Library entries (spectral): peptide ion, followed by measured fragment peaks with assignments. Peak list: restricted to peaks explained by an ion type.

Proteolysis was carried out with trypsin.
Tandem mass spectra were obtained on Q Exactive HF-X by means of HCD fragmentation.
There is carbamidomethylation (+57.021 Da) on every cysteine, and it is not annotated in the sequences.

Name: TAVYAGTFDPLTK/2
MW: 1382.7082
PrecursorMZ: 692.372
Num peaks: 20
120.083 27 F immonium
129.104 9 y1-H2O
136.078 34 Y immonium
145.099 28 a2
147.115 13 y1
173.095 100 b2
235.148 24 int VY-CO
248.164 10 y2
249.127 19 int TF
254.153 11 b3-H2O
263.143 15 int VY
272.164 53 b3
458.304 80 y4
573.333 9 y5
720.400 11 y6
821.452 9 y7
822.457 9 y7 isotope
878.473 48 y8
949.512 43 y9
1112.577 35 y10
ID confidence: 99%